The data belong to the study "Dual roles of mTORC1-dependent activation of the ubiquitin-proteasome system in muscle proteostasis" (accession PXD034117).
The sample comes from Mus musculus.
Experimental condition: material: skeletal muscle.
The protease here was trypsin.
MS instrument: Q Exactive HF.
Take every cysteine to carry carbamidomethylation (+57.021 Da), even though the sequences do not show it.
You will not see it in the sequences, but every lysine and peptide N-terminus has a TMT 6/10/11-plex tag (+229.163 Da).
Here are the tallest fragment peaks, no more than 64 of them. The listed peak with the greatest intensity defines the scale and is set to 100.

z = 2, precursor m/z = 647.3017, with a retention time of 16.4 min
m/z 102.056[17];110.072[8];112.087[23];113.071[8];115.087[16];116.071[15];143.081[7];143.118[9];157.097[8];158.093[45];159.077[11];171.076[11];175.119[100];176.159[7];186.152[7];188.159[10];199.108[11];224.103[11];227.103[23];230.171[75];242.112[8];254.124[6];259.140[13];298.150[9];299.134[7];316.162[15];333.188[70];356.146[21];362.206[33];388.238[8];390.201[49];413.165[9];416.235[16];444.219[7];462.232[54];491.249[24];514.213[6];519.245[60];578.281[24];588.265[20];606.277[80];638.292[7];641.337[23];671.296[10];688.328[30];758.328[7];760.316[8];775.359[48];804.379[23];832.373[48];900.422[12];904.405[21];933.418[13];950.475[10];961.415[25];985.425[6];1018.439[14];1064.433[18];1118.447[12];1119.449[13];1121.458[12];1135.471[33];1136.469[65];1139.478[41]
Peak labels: {"175.12": "y1", "333.19": "y3", "462.23": "y4", "688.33": "y6", "775.36": "y7", "904.41": "y8", "390.20": "b1", "519.25": "b2", "606.28": "b3", "832.37": "b5", "961.42": "b6", "1018.44": "b7", "158.09": "y1-NH3", "259.14": "y2-NH3", "316.16": "y3-NH3", "444.22": "y4-H2O", "671.30": "y6-NH3", "758.33": "y7-NH3", "588.27": "b3-H2O", "362.21": "a1", "491.25": "a2", "578.28": "a3", "804.38": "a5", "933.42": "a6", "638.29": "p-H2O++", "159.08": "int GT", "199.11": "int PE-CO", "227.10": "int PE", "356.15": "int PEE", "413.17": "int PEEG", "514.21": "int PEEGT", "102.06": "immonium E", "112.09": "immonium R-NH3", "230.17": "tag ion"}
Peptide call: CESPEEGTR
Est. probability: 99%
Precursor error: +1.4 ppm; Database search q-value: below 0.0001; Source protein: Cullin-associated NEDD8-dissociated protein 2 (Cand2, Q6ZQ73); Order taken from the database: P4-E5